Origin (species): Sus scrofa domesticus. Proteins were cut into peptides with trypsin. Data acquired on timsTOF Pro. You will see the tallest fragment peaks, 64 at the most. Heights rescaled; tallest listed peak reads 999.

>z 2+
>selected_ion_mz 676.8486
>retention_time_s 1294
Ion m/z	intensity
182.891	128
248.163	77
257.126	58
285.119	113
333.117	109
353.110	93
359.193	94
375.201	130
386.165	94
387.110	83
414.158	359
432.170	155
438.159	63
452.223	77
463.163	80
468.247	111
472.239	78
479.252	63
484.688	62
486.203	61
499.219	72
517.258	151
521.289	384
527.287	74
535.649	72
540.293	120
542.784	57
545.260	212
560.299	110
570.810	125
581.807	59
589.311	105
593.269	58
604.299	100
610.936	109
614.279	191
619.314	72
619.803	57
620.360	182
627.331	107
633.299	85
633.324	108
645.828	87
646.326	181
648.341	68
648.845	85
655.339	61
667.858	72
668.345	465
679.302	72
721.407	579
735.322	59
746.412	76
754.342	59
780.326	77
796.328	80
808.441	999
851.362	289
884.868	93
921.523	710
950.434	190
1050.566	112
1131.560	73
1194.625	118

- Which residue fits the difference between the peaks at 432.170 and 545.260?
  A residue mass of 113.084, that of leucine or isoleucine (L/I), matches the observed gap of 113.090.

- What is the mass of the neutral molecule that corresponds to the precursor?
  1351.683 Da, i.e. (m/z − 1.00728) × 2.

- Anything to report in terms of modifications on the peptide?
  Modifications to report: none.

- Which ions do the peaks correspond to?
  - 248.163: y(2)
- 521.289: y(5)
- 620.360: y(6)
- 721.407: y(7)
- 808.441: y(8)
- 921.523: y(9)
- 1050.566: y(10)
- 1194.625: y(12)
- 648.341: y(13)^2+
- 432.170: b(5)
- 545.260: b(6)
- 560.299: y(11)-H2O^2+
- 589.311: y(12)-NH3^2+
- 285.119: b(4)-H2O
- 414.158: b(5)-H2O
- 614.279: b(7)-H2O
- 517.258: a(6)
- 668.345: precursor-NH3^2+
- 648.845: y(13)^2+ iso1

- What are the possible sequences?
  GTGSELSTVSSVTK
Assignment confidence: high

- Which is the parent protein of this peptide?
  Nucleolar protein 1 (A0A8D0RRA3), residues 663 to 676 (other genes whose proteins hold it: 1).

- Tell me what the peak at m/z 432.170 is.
  At m/z 432.170: b(5), corresponding to the first 5 residues (GTGSE), charge 1+.

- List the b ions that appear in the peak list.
  b5 and b6.